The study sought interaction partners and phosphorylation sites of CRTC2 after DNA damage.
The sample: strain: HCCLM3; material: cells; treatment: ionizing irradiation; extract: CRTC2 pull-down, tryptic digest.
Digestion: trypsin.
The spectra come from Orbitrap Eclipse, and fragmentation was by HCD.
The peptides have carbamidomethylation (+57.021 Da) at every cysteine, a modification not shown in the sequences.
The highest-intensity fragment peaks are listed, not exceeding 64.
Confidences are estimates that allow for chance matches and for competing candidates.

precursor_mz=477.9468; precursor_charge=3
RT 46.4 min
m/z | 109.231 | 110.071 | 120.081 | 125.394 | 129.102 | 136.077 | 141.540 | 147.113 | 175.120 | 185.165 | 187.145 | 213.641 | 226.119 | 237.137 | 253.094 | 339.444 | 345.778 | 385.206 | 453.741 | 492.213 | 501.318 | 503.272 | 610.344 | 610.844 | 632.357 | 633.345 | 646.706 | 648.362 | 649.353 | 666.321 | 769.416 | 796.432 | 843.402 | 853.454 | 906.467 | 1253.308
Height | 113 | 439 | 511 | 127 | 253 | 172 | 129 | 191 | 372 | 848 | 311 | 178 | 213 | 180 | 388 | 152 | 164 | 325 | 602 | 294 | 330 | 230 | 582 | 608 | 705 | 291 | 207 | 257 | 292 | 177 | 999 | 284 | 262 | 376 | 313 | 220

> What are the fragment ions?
[(175.120, "y1"), (501.318, "y5"), (632.357, "y6"), (769.416, "y7"), (385.206, "y7^2+"), (906.467, "y8"), (453.741, "y8^2+"), (503.272, "y9^2+"), (610.344, "y11^2+"), (185.165, "a2"), (237.137, "int. VH"), (110.071, "imm. H"), (610.844, "y11^2+ isotope")]

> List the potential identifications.
1. LVTLVHHMGGVIR - confident

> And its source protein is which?
Protein ECT2 (ECT2, Q9H8V3), residues 195 to 207.

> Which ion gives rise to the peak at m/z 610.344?
Ion y11^2+ is the peak at m/z 610.344: the last 11 residues (TLVHHMGGVIR), charge 2+.

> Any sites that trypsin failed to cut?
The peptide contains none.

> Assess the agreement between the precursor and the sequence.
Error +0.4 ppm vs. calculated m/z 477.9466.